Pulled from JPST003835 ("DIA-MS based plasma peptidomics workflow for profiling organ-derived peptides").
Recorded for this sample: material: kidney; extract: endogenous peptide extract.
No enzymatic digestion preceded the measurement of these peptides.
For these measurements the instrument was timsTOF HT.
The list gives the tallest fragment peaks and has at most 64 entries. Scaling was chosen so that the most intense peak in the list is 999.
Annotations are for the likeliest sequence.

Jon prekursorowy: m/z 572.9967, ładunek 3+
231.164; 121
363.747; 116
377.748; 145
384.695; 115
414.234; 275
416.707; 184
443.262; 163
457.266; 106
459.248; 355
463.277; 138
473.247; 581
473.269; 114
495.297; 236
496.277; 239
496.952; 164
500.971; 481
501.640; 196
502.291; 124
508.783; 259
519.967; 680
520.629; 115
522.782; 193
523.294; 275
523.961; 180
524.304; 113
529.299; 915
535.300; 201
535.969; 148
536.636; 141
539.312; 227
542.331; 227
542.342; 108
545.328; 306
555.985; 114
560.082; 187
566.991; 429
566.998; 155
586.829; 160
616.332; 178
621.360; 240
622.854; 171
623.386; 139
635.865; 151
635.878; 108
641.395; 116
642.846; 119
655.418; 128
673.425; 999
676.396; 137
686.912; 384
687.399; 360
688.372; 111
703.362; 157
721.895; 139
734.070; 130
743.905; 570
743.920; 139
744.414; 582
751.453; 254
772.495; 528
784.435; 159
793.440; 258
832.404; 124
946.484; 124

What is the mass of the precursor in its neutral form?
Applying (m/z − 1.00728) × 3 yields 1715.968 Da.

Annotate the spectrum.
- 673.425: y6
- 744.414: b13++ M+1
- 473.247: b8++
- 743.905: b13++
- 772.495: y7
- 500.971: y13+++
- 566.991: precursor-H2O+++
- 686.912: y12++
- 545.328: y5
- 414.234: internal-VKEG
- 793.440: b14++
- 539.312: y14+++
- 522.782: b9++
- 416.707: b7++
- 622.854: y11++
- 443.262: internal-KEGK
- 586.829: b10++
- 784.435: b14-H2O++
- 703.362: b6
- 377.748: y7-H2O++
- 655.418: y6-H2O
- 832.404: b7
- 642.846: b11-NH3++
- 473.269: b4

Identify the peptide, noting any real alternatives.
TDKKTEEIVKEGKVL [very strong, 99%]